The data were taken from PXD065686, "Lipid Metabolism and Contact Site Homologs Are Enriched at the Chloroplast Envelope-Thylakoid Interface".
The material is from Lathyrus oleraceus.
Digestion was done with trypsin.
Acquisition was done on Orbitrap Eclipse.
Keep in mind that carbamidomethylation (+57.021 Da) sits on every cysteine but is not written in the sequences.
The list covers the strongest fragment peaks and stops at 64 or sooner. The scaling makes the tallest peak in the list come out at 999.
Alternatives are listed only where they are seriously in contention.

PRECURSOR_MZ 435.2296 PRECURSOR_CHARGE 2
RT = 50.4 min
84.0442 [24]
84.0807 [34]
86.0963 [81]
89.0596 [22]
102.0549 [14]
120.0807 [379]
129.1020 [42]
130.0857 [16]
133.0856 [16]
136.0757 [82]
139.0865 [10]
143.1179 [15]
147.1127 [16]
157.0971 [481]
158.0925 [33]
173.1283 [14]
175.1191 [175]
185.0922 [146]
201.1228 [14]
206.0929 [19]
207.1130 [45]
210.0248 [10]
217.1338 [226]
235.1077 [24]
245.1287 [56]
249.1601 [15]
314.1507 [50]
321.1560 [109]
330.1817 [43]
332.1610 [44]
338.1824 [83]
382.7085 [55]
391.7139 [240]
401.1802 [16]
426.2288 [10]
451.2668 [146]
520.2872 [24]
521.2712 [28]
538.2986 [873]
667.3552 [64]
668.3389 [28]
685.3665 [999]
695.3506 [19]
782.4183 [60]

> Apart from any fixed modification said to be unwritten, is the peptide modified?
No reportable modification.

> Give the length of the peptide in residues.
Number of residues: 7.

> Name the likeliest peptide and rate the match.
SPFSLYR (0.99)

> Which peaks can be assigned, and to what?
86.0963: immonium L/I
120.0807: immonium F
136.0757: immonium Y
157.0971: a2
158.0925: y1-17
173.1283: internal SL-28
175.1191: y1
185.0922: b2
201.1228: internal SL
207.1130: internal FS-28
217.1338: internal PF-28
235.1077: internal FS
245.1287: internal PF
314.1507: b3-18
321.1560: y2-17
332.1610: b3
338.1824: y2
382.7085: y6-18(2+)
391.7139: y6(2+)
401.1802: b4-18
426.2288: precursor-18(2+)
451.2668: y3
520.2872: y4-18
521.2712: y4-17
538.2986: y4
667.3552: y5-18
668.3389: y5-17
685.3665: y5
782.4183: y6